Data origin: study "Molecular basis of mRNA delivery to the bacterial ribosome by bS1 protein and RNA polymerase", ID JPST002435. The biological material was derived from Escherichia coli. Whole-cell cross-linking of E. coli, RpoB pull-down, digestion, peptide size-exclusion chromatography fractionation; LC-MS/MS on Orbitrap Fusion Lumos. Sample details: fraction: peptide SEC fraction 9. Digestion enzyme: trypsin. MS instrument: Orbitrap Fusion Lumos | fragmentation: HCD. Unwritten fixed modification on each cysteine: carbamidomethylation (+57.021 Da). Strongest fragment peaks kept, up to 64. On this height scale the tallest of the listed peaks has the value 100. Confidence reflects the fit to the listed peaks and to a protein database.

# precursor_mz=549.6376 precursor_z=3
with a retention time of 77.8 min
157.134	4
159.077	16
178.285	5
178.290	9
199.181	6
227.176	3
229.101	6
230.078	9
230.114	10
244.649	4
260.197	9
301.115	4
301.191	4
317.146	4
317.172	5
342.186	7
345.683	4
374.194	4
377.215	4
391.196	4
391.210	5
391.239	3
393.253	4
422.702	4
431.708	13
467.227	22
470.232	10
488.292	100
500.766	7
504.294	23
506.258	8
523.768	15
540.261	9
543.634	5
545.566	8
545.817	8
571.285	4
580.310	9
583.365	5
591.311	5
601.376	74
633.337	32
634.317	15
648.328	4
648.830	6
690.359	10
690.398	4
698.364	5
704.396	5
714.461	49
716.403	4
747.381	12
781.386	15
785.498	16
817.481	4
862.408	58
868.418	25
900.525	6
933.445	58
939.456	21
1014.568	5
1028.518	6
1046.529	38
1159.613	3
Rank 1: RFSLEGGDALIPMLK
Certainty: 0.99
Not ruled out: n/a
Formula: C74H123N19O21S
Explained intensity: 74%
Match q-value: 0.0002
Taxon: Escherichia coli
Measured neutral mass: 1645.891 Da
Residues whose order the peaks leave open: R1-S3, L14-K15
Peak labels:
260.197,y2
391.239,y3
488.292,y4
244.649,y4^2+
601.376,y5
301.191,y5^2+
714.461,y6
785.498,y7
393.253,y7^2+
900.525,y8
1014.568,y10
391.210,b3
504.294,b4
633.337,b5
317.172,b5^2+
690.359,b6
345.683,b6^2+
747.381,b7
374.194,b7^2+
862.408,b8
431.708,b8^2+
933.445,b9
467.227,b9^2+
1046.529,b10
523.768,b10^2+
1159.613,b11
580.310,b11^2+
422.702,b8-H2O^2+
1028.518,b10-H2O
543.634,p-H2O^3+
199.181,internal-LI-CO
227.176,internal-LI
229.101,internal-PM
230.078,internal-GGD
301.115,internal-GGDA
342.186,internal-IPM